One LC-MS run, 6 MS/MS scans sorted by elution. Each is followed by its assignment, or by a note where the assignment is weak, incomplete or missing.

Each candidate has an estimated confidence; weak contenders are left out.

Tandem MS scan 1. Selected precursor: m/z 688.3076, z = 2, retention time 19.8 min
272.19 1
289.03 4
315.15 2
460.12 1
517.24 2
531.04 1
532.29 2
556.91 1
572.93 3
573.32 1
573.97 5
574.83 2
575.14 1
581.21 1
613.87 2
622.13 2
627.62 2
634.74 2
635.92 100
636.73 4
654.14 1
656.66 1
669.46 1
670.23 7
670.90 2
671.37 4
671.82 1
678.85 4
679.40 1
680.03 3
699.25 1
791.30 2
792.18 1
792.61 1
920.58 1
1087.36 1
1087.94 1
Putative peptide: MISELMSMYDR
Est. probability: 55%
Not ruled out: anything else (45%)
Explained peaks: 670.90 y5+; 573.97 b5+; 574.83 b5+ M+1

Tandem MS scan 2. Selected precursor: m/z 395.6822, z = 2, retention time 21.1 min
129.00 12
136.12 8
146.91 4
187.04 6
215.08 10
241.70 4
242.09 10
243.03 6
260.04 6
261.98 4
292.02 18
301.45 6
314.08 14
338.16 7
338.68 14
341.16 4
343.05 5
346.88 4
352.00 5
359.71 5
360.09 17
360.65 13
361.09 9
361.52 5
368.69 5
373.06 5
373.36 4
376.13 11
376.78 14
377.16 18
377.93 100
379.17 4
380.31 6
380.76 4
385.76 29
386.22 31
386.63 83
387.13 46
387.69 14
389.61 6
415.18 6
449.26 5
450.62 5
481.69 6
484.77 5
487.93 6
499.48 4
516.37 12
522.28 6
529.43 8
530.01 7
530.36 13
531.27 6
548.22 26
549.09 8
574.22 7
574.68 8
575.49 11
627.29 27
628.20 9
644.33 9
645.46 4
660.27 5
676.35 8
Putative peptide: no confident match

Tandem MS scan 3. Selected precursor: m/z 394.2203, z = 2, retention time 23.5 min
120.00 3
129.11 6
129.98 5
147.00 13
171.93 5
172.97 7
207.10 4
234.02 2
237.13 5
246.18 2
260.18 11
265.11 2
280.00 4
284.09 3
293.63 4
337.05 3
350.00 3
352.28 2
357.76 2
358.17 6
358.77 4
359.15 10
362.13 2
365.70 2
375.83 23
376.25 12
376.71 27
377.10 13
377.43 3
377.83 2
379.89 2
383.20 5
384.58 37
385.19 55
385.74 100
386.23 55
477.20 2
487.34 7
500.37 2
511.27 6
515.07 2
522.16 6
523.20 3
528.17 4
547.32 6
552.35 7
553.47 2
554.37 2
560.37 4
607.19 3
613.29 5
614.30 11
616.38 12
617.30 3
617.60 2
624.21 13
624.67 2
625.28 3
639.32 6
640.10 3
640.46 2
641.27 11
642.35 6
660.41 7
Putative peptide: GNEQVLK
Est. probability: 95%
Precursor mass error: +3.1 ppm; Bonds covered: 5 of 6
Explained peaks: 147.00 y1+; 260.18 y2+; 359.15 y3+; 487.34 y4+; 616.38 y5+; 528.17 b5+; 641.27 b6+; 129.11 y1-H2O+; 284.09 b3-NH3+; 511.27 b5-NH3+; 624.21 b6-NH3+; 385.19 p-H2O++; 617.30 y5+ M+1

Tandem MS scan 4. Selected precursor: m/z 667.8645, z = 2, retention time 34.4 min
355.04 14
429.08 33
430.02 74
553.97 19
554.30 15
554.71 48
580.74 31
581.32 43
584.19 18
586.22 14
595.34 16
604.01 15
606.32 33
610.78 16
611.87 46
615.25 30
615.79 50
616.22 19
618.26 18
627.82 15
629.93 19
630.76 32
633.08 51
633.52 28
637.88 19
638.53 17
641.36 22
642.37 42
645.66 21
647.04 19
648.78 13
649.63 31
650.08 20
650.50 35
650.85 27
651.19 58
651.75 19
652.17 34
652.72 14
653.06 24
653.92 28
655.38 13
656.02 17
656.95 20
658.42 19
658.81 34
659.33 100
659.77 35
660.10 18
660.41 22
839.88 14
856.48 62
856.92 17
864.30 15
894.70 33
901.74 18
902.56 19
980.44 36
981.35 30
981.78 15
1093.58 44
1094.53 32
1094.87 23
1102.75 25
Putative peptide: no confident match

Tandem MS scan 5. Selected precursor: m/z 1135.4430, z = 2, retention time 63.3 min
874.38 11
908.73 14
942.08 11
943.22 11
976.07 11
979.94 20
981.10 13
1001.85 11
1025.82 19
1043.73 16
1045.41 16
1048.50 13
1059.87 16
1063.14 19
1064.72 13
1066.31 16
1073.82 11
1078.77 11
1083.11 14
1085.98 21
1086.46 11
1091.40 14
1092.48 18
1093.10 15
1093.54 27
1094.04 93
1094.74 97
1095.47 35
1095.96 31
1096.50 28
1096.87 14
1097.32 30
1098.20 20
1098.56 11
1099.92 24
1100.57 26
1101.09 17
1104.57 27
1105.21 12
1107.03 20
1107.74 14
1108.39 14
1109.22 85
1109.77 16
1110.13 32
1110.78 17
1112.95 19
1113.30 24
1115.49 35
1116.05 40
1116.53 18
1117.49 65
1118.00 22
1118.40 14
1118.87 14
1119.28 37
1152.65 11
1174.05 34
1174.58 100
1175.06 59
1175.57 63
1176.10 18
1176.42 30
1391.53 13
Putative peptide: unknown

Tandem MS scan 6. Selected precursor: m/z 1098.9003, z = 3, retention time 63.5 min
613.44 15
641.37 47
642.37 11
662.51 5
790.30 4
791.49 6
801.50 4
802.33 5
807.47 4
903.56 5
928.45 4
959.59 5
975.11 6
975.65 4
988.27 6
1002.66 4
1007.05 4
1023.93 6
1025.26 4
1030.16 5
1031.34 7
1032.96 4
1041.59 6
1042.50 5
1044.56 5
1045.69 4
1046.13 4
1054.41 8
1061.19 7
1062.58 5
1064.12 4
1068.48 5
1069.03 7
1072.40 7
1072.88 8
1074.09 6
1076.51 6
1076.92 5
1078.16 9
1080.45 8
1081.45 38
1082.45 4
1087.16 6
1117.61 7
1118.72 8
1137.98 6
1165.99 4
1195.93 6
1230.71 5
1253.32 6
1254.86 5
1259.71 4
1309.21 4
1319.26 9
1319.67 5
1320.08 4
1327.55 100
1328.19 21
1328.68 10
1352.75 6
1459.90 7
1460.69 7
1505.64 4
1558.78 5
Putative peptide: not identified

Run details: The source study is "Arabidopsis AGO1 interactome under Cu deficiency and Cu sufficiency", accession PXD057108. The sample is from Arabidopsis thaliana. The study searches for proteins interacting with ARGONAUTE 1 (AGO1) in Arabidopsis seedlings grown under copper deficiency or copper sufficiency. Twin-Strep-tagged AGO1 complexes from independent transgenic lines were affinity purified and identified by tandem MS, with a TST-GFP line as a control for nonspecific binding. Conditions of this sample: strain: Col-0; material: seedlings; time: 12 days growth; extract: Strep-Tactin affinity purification of TST-AGO1 complexes. The digest was prepared with trypsin. How were the spectra acquired? On Orbitrap Fusion, using CID. Expect fragment mass errors of up to 0.5 m/z.